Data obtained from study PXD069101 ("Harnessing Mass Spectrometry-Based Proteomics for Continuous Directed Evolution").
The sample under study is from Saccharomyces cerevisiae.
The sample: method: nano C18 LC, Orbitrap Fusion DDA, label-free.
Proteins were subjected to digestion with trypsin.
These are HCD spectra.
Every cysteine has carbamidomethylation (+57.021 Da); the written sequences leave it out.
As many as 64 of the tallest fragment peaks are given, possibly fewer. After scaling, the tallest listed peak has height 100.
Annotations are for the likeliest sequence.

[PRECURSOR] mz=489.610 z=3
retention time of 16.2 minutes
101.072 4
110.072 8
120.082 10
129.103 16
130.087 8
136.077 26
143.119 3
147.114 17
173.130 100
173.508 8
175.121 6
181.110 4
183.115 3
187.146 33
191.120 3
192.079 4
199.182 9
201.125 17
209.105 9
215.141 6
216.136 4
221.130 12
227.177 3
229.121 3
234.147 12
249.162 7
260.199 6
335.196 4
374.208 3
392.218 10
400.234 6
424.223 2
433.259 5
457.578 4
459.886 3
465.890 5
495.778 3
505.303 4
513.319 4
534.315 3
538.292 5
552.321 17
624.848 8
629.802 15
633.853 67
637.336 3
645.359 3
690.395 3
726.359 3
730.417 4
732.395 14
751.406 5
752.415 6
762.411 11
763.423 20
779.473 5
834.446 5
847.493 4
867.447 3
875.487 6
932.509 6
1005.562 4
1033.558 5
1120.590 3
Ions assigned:
147.114 y1
234.147 y2
335.196 y3
392.218 y4
505.303 y5
834.446 y8
495.778 y9²⁺
552.321 y10²⁺
633.853 y11²⁺
690.395 y12²⁺
201.125 b2
129.103 y1-H2O
130.087 y1-NH3
216.136 y2-H2O
374.208 y4-H2O
624.848 y11-H2O²⁺
183.115 b2-H2O
173.130 a2
433.259 YIR internal
136.077 Imm-Y
Best hit: SLYIRPTMIGTSK
Assignment confidence: 99%
Modified residues: none; Chemical formula: C65H111N17O19S; Calculated mass: 1465.7963 Da; Share of listed intensity explained: 53%; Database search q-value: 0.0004; Protein match: Branched-chain-amino-acid aminotransferase, mitochondrial (BAT1, P38891); Taxon: Saccharomyces cerevisiae; Stretches of unproven order: P6-M8